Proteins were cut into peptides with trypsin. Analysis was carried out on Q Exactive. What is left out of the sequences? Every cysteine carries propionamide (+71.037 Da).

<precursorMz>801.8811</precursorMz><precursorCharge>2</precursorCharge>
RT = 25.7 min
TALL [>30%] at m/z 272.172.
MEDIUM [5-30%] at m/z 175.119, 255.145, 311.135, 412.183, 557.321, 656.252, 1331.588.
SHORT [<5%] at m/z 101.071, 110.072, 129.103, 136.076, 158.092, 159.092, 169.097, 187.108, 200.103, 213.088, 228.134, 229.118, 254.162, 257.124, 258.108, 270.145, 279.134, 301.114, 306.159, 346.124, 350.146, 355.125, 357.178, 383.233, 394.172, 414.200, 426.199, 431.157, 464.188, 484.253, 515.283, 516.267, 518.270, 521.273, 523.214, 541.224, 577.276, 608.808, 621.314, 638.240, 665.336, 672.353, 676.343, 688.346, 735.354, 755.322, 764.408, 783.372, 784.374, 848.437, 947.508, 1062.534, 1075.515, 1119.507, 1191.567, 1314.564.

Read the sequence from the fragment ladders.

Neutral precursor mass: 1601.748 Da, from m/z 801.8811 at charge 2+.

y series, reading in from the C-terminus, initial value water plus a proton (19.018):
y1 175.119: +156.101 = R
y2 272.172: +97.053 = P
y4 484.253: +212.081 = a mass that would fit D + P
y5 621.314: +137.061 = H
y6 735.354: +114.040 = N
y7 848.437: +113.083 = L/I
y8 947.508: +99.071 = V
y9 1062.534: +115.026 = D
y10 1191.567: +129.033 = E
How far from the last y ion to MH+? 411.19 = a stretch of undetermined residues

b ladder (N-terminus first), start = proton (1.007):
b? 311.135: +310.128 = a mass that would fit F + Y
b? 412.183: +101.048 = T
b? 541.224: +129.041 = E
b? 656.252: +115.028 = D
b? 755.322: +99.070 = V
b? 1119.507: +364.185 = a stretch of undetermined residues
b? 1331.588: +212.081 = a mass that would fit D + P
How far from the last b ion to MH+ minus water? 253.16 = a mass that would fit P + R

Result: {310.128}TEDVLNH{212.081}PR, incomplete where a mass is shown. Any L could be I.

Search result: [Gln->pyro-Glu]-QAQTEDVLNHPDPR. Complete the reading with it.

310.128: [Gln->pyro-Glu]-QAQ, 310.128 by calculation
212.081: PD, 212.080 by calculation
Peptide mass: 1601.743 Da (calculated).

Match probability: 99%
Ions assigned: 101.071 Imm-Q, 110.072 Imm-H, 158.092 y1-NH3+, 175.119 y1+, 200.103 int. AQ, 213.088 int. PD, 228.134 int. LN, 254.162 y2-H2O+, 255.145 y2-NH3+, 272.172 y2+, 311.135 b3+, 346.124 int. TED, 350.146 int. HPD, 394.172 b4-H2O+, 412.183 b4+, 464.188 int. NHPD, 484.253 y4+, 523.214 b5-H2O+, 541.224 b5+, 621.314 y5+, 638.240 b6-H2O+, 656.252 b6+, 735.354 y6+, 755.322 b7+, 848.437 y7+, 947.508 y8+, 1062.534 y9+, 1119.507 b10+, 1191.567 y10+, 1314.564 b12-NH3+, 1331.588 b12+